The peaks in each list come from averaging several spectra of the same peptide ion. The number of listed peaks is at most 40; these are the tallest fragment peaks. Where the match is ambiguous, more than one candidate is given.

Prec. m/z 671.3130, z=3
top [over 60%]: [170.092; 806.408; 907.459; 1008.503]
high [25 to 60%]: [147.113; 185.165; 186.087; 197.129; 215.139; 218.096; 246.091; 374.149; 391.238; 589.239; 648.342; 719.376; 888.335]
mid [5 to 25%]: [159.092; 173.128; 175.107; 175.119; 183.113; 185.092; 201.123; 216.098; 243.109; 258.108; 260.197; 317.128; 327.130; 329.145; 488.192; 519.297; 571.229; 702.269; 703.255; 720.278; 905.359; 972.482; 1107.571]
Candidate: NMQNTMGQVTTSAEQMLK
How sure: 99%
Matched intensity: 79% | Bonds covered: 15 of 17 | Protein match: ATP-dependent lipid A-core flippase (msbA, P60752) | Position in protein: 195-212 | Organism: Escherichia coli
Peak annotations: 147.113 y1, 173.128 int. VT-CO, 183.113 int. VT-H2O, 186.087 int. GQ, 201.123 int. VT, 216.098 int. NT, 218.096 a2, 243.109 int. QN, 246.091 b2, 258.108 int. EQ, 260.197 y2, 317.128 int. MGQ, 329.145 int. AEQ, 374.149 b3, 391.238 y3, 488.192 b4, 519.297 y4, 571.229 b5-H2O, 589.239 b5, 648.342 y5, 702.269 b6-H2O, 703.255 b6-NH3, 719.376 y6, 720.278 b6, 806.408 y7, 888.335 b8-NH3, 905.359 b8, 907.459 y8, 1008.503 y9, 1107.571 y10

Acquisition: The sample comes from Escherichia coli. Dissociation method: HCD.